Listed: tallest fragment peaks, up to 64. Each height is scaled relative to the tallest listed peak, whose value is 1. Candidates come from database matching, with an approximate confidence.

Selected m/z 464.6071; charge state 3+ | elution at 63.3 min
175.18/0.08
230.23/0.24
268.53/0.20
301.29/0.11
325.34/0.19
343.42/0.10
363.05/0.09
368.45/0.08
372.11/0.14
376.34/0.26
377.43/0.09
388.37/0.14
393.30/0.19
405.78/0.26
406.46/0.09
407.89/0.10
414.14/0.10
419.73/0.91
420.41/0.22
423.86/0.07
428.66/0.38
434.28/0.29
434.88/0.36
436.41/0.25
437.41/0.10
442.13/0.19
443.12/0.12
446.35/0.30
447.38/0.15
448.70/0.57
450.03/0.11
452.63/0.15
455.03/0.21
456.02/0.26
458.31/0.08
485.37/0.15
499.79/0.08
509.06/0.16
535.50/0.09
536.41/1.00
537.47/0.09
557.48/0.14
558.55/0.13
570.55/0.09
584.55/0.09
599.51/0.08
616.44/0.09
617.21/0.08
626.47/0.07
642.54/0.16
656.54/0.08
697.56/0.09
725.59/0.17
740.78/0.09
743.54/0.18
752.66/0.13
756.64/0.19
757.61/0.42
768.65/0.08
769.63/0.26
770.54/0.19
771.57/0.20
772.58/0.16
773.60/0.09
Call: (tmt)-NLAAGSLC(cam)K(tmt)
Certainty: 0.98
Elemental formula: C54[13C]8H108N14[15N]2O17S
Monoisotopic mass: 1390.8008 Da
Precursor mass error: -1.0 ppm
Intensity explained: 28%
Backbone bonds with an ion: 5 of 8
Residues the ladder does not order: N1-A4
Identified fragments:
- y_1, 376.34
- y_2, 536.41
- b_4, 599.51
- b_5, 656.54
- b_6, 743.54
- b_7^2, 428.66
- b_8^2, 509.06
- y_6-18^2, 423.86
- b_7-18^2, 419.73
- b_8-18^2, 499.79
- y_1 13C, 377.43
- y_2 13C, 537.47

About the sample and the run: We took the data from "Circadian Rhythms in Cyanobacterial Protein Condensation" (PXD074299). Organism(s): Synechococcus elongatus PCC 7942 = FACHB-805. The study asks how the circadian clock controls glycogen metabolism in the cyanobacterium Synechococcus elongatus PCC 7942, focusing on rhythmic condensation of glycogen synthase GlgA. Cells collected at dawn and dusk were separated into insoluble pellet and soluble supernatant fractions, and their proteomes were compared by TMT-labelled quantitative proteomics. Conditions of this sample: strain: PCC 7942; time: dusk; extract: soluble supernatant fraction. Cleavage enzyme: trypsin. Note that the data were acquired on Orbitrap Fusion Lumos with CID fragmentation. MS2 resolution: low (0.5 m/z tolerance).